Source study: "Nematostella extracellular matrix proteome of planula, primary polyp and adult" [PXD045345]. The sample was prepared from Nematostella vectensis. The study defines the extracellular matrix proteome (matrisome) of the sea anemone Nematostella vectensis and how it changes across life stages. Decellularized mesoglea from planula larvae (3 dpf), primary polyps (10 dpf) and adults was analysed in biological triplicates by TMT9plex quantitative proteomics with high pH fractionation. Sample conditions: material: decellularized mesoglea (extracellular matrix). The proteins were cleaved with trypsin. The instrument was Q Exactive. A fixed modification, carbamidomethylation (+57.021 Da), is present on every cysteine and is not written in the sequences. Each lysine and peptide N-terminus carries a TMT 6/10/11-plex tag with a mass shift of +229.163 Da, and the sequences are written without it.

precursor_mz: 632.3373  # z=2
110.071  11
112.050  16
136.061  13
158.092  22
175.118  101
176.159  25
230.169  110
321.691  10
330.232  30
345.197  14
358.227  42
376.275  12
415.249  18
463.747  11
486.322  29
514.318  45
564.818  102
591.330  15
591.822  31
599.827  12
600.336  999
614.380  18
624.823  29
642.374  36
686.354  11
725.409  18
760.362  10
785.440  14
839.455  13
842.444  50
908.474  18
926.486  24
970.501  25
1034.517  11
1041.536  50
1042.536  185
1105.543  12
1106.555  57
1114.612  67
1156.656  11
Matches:
* QGVQM[+15.9949]NSVR [fairly high, 90%]
Modified residues: oxidation on M5
Calculated mass: 1262.6604 Da
Matched intensity: 67%
Bond coverage: 5 of 8
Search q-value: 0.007
Measured neutral mass: 1262.660 Da
Residues whose order the peaks leave open: M5-V8
Fragment matches: 158.092 (y1-17), 175.118 (y1), 230.169 (whole tag), 330.232 (a1), 358.227 (b1), 415.249 (b2), 486.322 (a3), 514.318 (b3), 600.336 (p-64^2+), 614.380 (a4), 642.374 (b4), 686.354 (y6-64), 725.409 (b5-64), 839.455 (b6-64), 842.444 (y8-64), 926.486 (b7-64)